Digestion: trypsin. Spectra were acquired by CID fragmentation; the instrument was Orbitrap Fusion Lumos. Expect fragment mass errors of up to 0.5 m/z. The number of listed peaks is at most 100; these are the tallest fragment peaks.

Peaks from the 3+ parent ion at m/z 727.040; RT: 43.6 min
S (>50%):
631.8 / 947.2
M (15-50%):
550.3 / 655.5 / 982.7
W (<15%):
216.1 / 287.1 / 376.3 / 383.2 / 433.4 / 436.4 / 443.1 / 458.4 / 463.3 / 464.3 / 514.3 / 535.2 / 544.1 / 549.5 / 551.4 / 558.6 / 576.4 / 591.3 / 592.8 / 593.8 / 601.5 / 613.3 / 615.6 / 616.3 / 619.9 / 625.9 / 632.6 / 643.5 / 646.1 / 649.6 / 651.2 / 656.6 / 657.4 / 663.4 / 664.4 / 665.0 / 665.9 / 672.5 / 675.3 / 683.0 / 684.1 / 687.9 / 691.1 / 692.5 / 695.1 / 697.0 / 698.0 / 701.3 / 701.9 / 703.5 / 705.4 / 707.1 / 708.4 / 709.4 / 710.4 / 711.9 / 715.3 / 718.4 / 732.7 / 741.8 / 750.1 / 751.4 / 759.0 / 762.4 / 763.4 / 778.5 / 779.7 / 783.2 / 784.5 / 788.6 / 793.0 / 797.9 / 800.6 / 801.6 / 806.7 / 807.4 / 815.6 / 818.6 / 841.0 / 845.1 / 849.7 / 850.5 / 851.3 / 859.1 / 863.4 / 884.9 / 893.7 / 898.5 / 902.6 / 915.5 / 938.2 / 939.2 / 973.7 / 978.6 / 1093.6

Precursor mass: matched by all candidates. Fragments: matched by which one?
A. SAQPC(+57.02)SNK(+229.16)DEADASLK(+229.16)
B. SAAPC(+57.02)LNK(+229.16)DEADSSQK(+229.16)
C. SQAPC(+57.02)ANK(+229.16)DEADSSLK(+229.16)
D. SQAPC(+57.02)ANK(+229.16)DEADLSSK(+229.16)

Answer: D (SQAPC(+57.02)ANK(+229.16)DEADLSSK(+229.16)). Tally of matched b and y ions: 11 for A, 6 for B, 21 for C and 24 for D.

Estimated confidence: very high, 99%
Matched peaks:
mz,ion
287.1,b3
376.3,y1
463.3,y2
464.3,y2 M+1
550.3,y3
551.4,y3 M+1
601.5,b9^2
631.8,y13^3
655.5,y14^3
663.4,y4
664.4,y4 M+1
665.9,b10^2
759.0,b12^2
778.5,y5
783.2,y10^2
815.6,b13^2
818.6,y11^2
859.1,b14^2
898.5,y12^2
902.6,b15^2
947.2,y13^2
978.6,y7
982.7,y14^2
1093.6,y8